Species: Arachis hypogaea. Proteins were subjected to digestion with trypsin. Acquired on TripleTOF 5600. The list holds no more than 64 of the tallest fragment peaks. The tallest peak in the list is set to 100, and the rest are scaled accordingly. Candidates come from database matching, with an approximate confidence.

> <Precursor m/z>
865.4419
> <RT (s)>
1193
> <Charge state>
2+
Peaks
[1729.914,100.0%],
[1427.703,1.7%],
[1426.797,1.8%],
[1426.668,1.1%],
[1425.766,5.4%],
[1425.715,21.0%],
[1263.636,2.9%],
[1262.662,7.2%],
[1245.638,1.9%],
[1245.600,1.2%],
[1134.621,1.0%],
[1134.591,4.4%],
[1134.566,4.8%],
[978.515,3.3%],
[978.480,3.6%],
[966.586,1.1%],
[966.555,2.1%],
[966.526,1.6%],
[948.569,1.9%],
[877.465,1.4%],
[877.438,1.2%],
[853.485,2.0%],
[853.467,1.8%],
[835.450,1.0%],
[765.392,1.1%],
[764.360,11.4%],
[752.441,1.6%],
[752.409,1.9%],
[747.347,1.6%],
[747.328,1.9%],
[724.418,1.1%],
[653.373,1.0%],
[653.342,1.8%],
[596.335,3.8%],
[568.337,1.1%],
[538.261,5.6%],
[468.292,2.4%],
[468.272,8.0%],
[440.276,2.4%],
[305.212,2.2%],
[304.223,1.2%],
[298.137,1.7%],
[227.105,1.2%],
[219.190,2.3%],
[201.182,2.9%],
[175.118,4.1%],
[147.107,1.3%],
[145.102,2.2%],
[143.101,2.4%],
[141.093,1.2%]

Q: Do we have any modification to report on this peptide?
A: Affirmative: an iTRAQ 8-plex tag on the N-terminus.

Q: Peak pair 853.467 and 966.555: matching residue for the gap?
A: The distance between the peaks is 113.088, which fits the residue mass of leucine or isoleucine (L/I), 113.084.

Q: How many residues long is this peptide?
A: Residue count: 12.

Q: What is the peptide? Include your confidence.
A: (+304.21)-YQGVTIPEAYER (0.99)

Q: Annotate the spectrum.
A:
ion	m/z
y1 +R	175.118
y4 +AYE	538.261
y6 +PE	764.360
y7 +I	877.438
y8 +T	978.480
y10 +GV	1134.591
y11 +Q	1262.662
b1 +(+304.21)-Y	468.272
b2 +Q	596.335
b5 +GVT	853.467
b6 +I	966.555
y6-NH3	747.328
y11-NH3	1245.600
b5-H2O	835.450
a1	440.276
a2	568.337
internal PEA	298.137
whole tag	305.212

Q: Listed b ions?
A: b1, b2, b5 and b6.

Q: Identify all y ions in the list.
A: y1, y4, y6, y7, y8, y10 and y11.

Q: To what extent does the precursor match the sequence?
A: By calculation the m/z is 865.4568, which means an error of -17.2 ppm.

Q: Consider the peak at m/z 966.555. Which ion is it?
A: The peak at m/z 966.555 is b6: the first 6 residues (YQGVTI), charge 1+.